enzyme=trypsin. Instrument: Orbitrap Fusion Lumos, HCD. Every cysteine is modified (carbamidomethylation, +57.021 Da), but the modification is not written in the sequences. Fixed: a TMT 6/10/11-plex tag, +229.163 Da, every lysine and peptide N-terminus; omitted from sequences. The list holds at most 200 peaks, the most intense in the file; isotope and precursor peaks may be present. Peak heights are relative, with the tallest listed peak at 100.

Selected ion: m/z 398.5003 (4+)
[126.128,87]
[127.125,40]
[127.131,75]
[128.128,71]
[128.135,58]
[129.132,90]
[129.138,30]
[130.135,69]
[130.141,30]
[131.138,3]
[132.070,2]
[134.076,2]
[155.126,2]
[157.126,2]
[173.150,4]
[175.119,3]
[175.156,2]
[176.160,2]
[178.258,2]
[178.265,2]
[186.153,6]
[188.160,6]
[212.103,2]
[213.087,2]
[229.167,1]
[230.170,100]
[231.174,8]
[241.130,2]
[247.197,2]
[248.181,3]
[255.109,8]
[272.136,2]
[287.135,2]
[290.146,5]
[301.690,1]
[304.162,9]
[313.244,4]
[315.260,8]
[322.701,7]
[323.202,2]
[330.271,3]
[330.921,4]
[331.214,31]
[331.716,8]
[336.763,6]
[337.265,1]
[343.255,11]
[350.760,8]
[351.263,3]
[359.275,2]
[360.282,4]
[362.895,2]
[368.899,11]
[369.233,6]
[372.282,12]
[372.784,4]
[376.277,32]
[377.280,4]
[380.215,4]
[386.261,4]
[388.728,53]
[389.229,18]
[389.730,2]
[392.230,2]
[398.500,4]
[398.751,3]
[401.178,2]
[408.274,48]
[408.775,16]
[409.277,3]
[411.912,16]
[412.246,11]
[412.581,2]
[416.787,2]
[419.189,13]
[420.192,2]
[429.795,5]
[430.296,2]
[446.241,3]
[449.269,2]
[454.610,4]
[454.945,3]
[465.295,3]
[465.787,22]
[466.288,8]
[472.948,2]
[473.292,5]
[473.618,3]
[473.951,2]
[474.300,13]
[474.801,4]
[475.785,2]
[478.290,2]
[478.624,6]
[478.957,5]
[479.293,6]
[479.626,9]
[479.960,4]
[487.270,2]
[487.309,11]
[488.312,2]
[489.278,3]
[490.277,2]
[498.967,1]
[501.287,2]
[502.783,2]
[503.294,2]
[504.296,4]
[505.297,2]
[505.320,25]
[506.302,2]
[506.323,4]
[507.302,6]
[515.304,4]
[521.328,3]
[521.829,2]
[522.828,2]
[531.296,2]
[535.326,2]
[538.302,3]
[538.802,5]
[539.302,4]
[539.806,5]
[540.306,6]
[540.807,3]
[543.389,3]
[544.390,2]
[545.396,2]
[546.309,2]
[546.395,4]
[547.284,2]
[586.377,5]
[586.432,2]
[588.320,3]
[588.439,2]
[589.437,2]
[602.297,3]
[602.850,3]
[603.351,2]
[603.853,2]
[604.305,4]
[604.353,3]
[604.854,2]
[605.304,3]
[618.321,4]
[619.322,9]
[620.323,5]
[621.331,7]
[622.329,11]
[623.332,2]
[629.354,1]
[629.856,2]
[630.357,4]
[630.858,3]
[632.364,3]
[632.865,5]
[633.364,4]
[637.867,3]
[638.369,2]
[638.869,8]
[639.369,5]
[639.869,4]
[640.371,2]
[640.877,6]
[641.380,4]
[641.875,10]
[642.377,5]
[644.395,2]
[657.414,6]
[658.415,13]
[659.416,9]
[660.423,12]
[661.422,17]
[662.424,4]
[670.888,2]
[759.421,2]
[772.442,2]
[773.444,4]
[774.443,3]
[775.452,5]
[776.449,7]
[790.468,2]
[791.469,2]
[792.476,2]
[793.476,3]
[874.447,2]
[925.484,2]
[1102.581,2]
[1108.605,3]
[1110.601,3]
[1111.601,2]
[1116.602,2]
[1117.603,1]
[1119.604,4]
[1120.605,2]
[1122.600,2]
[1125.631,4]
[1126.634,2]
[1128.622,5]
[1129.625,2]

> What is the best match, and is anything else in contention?
LKDDREK (prob. 99%)

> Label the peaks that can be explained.
126.128 (tag reporter), 127.125 (tag reporter), 127.131 (tag reporter), 128.128 (tag reporter), 128.135 (tag reporter), 129.132 (tag reporter), 129.138 (tag reporter), 130.135 (tag reporter), 130.141 (tag reporter), 131.138 (tag reporter), 230.170 (intact tag), 231.174 (intact tag isotope), 315.260 (a1), 322.701 (y3-17(2+)), 323.202 (y3-17(2+) isotope), 331.214 (y3(2+)), 331.716 (y3(2+) isotope), 343.255 (b1), 350.760 (b2(2+)), 351.263 (b2(2+) isotope), 362.895 (b5(3+)), 376.277 (y1), 377.280 (y1 isotope), 380.215 (y4-17(2+)), 388.728 (y4(2+)), 389.229 (y4(2+) isotope), 389.730 (y4(2+) 2nd isotope), 398.500 (precursor(4+)), 398.751 (precursor(4+) isotope), 401.178 (int(DRE)), 408.274 (b3(2+)), 408.775 (b3(2+) isotope), 409.277 (b3(2+) 2nd isotope), 446.241 (y5(2+)), 465.787 (b4(2+)), 466.288 (b4(2+) isotope), 487.309 (y2-18), 488.312 (y2-18 isotope), 505.320 (y2), 506.323 (y2 isotope), 535.326 (b5-17(2+)), 588.320 (int(KDD)), 644.395 (y3-17), 661.422 (y3), 662.424 (y3 isotope), 759.421 (y4-17), 776.449 (y4), 874.447 (y5-17)

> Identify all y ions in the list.
y1, y2, y3, y4 and y5.

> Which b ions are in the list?
b1, b2, b3, b4 and b5.

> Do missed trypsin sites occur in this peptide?
2, located after K2 and R5.